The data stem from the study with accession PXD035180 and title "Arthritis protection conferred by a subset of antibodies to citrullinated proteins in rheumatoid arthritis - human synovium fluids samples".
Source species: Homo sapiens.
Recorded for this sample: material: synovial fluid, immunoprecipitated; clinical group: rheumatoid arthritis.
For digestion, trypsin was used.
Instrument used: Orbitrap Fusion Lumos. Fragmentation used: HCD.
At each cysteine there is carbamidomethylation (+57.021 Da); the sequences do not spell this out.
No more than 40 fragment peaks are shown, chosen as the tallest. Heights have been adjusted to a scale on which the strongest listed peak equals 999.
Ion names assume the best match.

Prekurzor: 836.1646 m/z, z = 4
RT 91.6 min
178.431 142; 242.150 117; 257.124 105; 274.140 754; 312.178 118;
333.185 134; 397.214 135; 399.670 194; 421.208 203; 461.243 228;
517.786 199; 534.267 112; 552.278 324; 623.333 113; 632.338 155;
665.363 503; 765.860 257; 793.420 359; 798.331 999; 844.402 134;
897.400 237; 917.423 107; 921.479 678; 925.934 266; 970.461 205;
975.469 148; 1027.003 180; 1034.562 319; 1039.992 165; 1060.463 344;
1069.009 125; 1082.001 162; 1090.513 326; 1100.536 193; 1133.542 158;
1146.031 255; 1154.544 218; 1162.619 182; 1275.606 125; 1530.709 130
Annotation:
y6: 798.331
b8: 921.479
b6: 665.363
b7: 793.420
y8: 1060.463
y18^2+: 1090.513
b5: 552.278
b9: 1034.562
y15^2+: 925.934
y13^2+: 765.860
y19-NH3^2+: 1146.031
y7: 897.400
b8^2+: 461.243
y19^2+: 1154.544
b9^2+: 517.786
y6^2+: 399.670
b10: 1162.619
y17^2+: 1039.992
y18-NH3^2+: 1082.001
b11^2+: 632.338
y16^2+: 975.469
b7^2+: 397.214
b6^2+: 333.185
y14^2+: 844.402
y13: 1530.709
y2: 312.178
internal LQ: 242.150
b11-H2O^2+: 623.333
b5-H2O: 534.267
y15-NH3^2+: 917.423
internal QQ: 257.124
Possible identities:
  HLDSVLQQLQTEVYR[Deamidated]GAQTLYVPNCDHR (90%)
Mods: citrullination on R15 | Formula: C144H225N43O47S | Precursor error: +1.0 ppm | Intensity explained: 79% | Residues the ladder does not order: H1-V5, G16-L20, P23-D26, H27-R28